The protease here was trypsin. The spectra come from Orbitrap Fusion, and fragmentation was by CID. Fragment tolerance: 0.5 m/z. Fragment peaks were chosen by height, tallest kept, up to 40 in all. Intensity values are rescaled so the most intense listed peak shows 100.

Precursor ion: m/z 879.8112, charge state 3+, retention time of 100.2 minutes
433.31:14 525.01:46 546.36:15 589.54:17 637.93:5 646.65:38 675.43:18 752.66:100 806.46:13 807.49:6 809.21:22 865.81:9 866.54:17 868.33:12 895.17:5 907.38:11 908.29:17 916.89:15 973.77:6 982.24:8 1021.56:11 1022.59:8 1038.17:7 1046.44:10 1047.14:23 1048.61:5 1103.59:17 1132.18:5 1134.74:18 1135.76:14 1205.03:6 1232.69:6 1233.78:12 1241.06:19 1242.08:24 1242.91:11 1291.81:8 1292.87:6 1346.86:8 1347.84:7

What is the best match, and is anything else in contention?
[+229.1629]-AQFK[+229.1629]DENPDLNTMELGK[+229.1629] [very strong]

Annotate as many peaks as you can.
mz,ion
433.31,y2
525.01,b5^2
546.36,y3
589.54,b6^2
646.65,b7^2
675.43,y4
752.66,b9^2
806.46,y5
807.49,y5 iso1
809.21,b10^2
865.81,b11^2
907.38,y6 or b12-H2O^2
916.89,b12^2
982.24,b13^2
1021.56,y7
1046.44,b14^2
1048.61,b5
1134.74,y8
1135.76,y8 iso1
1232.69,y9-NH3
1291.81,b7
1292.87,b7 iso1
1346.86,y10
1347.84,y10 iso1

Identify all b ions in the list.
b5, b6, b7, b9, b10, b11, b12, b13 and b14.